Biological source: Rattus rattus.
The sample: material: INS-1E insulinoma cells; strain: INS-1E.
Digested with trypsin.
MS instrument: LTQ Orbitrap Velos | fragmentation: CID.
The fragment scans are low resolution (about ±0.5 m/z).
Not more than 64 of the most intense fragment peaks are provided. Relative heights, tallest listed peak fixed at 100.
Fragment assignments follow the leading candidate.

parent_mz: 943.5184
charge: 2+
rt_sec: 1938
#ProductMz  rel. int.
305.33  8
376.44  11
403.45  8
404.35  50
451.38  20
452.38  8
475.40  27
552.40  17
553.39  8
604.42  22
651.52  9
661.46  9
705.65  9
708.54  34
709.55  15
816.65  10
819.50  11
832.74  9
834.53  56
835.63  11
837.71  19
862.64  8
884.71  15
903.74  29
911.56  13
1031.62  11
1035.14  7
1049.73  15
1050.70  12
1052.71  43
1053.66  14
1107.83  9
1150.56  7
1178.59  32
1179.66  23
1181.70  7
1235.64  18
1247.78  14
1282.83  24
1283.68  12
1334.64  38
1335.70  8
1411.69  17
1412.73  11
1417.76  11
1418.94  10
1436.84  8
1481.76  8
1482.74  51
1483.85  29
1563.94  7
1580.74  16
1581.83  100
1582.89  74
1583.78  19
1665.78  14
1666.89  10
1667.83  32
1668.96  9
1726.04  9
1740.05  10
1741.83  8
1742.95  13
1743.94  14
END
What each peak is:
* 451.38 = y1 +K[+304.2054]
* 552.40 = y2 +T
* 651.52 = y3 +V
* 708.54 = y4 +G
* 1052.71 = y7 +SQE
* 1181.70 = y8 +E
* 1282.83 = y9 +T
* 1411.69 = y10 +E
* 1482.74 = y11 +A
* 404.35 = b1 +[+304.2054]-V
* 475.40 = b2 +A
* 604.42 = b3 +E
* 834.53 = b5 +TE
* 1049.73 = b7 +SQ
* 1178.59 = b8 +E
* 1235.64 = b9 +G
* 1334.64 = b10 +V
* 819.50 = y5-H2O
* 1031.62 = b7-H2O
* 1417.76 = b11-H2O
* 376.44 = a1
* 1150.56 = a8
* 452.38 = y1 M+1
* 553.39 = y2 M+1
* 709.55 = y4 M+1
* 835.63 = b5 M+1
* 1050.70 = b7 M+1
* 1053.66 = y7 M+1
* 1179.66 = b8 M+1
* 1283.68 = y9 M+1
* 1335.70 = b10 M+1
* 1412.73 = y10 M+1
* 1418.94 = b11-H2O M+1
* 1483.85 = y11 M+1
Best candidate: [+304.2054]-VAETESQEGVTK[+304.2054] (confidence 0.99)
Chemical formula: C66[13C]14H136N20[15N]2O29; Monoisotopic mass: 1885.0254 Da; Intensity explained: 57%; Backbone bonds with an ion: 10 of 11